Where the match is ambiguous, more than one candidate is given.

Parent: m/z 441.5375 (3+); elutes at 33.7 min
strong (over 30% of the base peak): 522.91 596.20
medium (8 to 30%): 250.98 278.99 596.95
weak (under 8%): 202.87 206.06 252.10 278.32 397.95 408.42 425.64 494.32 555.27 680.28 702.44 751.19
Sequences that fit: {"MFGGDLFHEGGR": "99%"}
PTMs: none
Calculated monoisotopic mass: 1321.5874 Da
Bond coverage: 5 of 11
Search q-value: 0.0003
Protein: Alpha-N-acetylglucosaminidase (Amuc_1220, B2URG0)
Position in protein: 301-312
Measured neutral mass: 1321.591 Da
Peaks accounted for: 250.98 a2+ | 278.32 y5++ | 278.99 b2+ | 494.32 y9++ | 522.91 y10++ | 555.27 y5+ | 596.20 y11++ | 702.44 y6+

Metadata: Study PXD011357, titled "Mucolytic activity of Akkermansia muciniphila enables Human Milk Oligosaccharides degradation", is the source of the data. Origin (species): Akkermansia muciniphila ATCC BAA-835. The study asks whether Akkermansia muciniphila can grow on human milk and degrade human milk oligosaccharides using its mucin-degrading enzymes. Label-free proteomics compared cells grown in basal medium with purified mucin (15 h) against cells grown with 10% human milk (48 h), with 4 biological replicates each and each gel lane cut into three slices. Recorded for this sample: strain: Muc T (ATCC BAA-835); material: cells; genotype: wild type; medium: basal medium with 0.5% purified mucin; time: 15 h. The digestion used trypsin. The measurements used LTQ Orbitrap as the mass spectrometer and CID for fragmentation. MS2 resolution: low (0.5 m/z tolerance).